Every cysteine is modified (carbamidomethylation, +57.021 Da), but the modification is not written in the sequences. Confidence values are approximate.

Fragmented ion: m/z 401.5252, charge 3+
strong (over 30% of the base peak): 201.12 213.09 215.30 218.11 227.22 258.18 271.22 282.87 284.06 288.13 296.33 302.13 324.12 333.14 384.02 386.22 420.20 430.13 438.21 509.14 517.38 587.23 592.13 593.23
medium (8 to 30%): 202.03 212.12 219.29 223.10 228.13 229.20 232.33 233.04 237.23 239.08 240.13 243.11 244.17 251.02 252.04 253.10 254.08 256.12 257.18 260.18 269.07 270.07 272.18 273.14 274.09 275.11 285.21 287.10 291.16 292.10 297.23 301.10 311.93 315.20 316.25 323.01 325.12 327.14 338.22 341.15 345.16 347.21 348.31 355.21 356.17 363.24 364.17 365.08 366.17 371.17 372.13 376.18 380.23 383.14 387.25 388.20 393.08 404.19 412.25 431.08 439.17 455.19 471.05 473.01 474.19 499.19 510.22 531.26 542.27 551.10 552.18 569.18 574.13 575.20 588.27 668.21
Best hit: HWNATYPDAK
Estimated probability: 99%
Theoretical neutral mass: 1201.5516 Da; Error: +1.8 ppm; Matched intensity: 20%; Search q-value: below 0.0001; Protein: Uncharacterized protein YusU (yusU, O32187); Residues: 65-74; Species: Bacillus subtilis; Measured neutral mass: 1201.554 Da
Peak annotations: 218.11 is y2 | 324.12 is b2 | 333.14 is y3 | 383.14 is y7 2+ | 430.13 is y4 | 431.08 is y4 isotope | 438.21 is b3 | 439.17 is b3 isotope | 509.14 is b4 | 510.22 is b4 isotope | 593.23 is y5

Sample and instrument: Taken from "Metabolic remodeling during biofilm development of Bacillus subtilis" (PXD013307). Species sampled: Bacillus subtilis subsp. subtilis NCIB 3610 = ATCC 6051 = DSM 10. Experimental condition: strain: NCIB 3610; material: pellicle biofilm cells; time: 28 h. Proteolysis: trypsin. The peptide ions were fragmented by HCD. Fragment m/z values are accurate only to about 0.5.